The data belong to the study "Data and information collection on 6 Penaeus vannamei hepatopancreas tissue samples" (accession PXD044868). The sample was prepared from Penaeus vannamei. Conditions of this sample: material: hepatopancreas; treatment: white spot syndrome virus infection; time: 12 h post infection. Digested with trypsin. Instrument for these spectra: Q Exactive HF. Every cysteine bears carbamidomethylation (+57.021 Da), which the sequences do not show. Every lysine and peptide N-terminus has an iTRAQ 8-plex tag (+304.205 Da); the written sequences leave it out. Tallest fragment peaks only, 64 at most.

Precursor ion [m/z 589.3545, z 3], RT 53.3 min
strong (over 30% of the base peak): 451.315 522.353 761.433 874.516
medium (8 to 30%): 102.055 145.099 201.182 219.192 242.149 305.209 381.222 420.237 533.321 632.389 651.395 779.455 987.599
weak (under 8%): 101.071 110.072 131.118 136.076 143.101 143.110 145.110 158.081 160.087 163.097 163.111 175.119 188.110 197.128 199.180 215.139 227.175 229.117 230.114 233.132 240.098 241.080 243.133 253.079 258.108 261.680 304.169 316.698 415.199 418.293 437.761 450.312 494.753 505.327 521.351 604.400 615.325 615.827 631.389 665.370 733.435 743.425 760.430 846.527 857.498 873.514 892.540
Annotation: 451.315 [y1 +K]; 522.353 [y2 +A]; 261.680 [y2++]; 651.395 [y3 +E]; 779.455 [y4 +Q]; 892.540 [y5 +L]; 420.237 [b1 +D]; 533.321 [b2 +L]; 632.389 [b3 +V]; 761.433 [b4 +E]; 874.516 [b5 +L]; 987.599 [b6 +L]; 381.222 [y4-H2O++]; 743.425 [b4-H2O]; 505.327 [a2]; 604.400 [a3]; 733.435 [a4]; 199.180 [int. LL-CO]; 215.139 [int. EL-CO]; 227.175 [int. LL]; 229.117 [int. VE]; 230.114 [int. QE-CO]; 240.098 [int. QE-H2O]; 242.149 [int. LQ]; 243.133 [int. EL]; 258.108 [int. QE]; 101.071 [imm(Q)]; 102.055 [imm(E)]; 305.209 [whole tag]
Peptide matches: {"DLVELLQEAK": "secure, 99%"}
Modifications: only the fixed ones; Elemental formula: C65[13C]14H136N18[15N]2O24; Precursor mass error: -1.7 ppm; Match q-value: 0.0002; Source protein: RNA helicase (C7M84_006115, A0A3R7PL42); Protein's organism: Penaeus vannamei